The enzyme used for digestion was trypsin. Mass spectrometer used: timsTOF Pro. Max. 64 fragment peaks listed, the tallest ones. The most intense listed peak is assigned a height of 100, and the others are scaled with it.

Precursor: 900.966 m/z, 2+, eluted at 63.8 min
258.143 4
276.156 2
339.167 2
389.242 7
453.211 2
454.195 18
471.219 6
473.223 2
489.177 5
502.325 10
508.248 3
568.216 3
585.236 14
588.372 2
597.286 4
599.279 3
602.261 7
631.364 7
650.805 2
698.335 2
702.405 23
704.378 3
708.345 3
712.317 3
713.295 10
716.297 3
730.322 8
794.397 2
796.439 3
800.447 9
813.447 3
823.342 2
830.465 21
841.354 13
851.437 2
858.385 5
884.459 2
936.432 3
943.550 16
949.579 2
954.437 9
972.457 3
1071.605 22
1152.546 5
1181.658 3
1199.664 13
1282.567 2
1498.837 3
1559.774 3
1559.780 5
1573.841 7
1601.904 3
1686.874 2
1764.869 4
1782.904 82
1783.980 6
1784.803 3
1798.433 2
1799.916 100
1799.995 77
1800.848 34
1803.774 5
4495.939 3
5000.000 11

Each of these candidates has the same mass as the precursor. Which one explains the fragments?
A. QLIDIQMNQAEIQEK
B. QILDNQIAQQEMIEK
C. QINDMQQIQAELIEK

C, i.e. QINDMQQIQAELIEK. For the b and y ions, the match counts are 2 for A, 3 for B and 14 for C.

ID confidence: 0.99
Assignments: y2-H2O (258.143) | y2 (276.156) | b3-NH3 (339.167) | y3 (389.242) | b4-H2O (453.211) | b4-NH3 (454.195) | b4 (471.219) | int NDMQ (489.177) | y4 (502.325) | b5-NH3 (585.236) | b5 (602.261) | y5 (631.364) | y6 (702.405) | b6-H2O (712.317) | b6-NH3 (713.295) | b6 (730.322) | y7-NH3 (813.447) | y7 (830.465) | b7-NH3 (841.354) | b7 (858.385) | y8 (943.550) | b8-NH3 (954.437) | y9 (1071.605) | b10-H2O (1152.546) | y10-H2O (1181.658) | y10 (1199.664) | b11-NH3 (1282.567) | y13 (1559.774)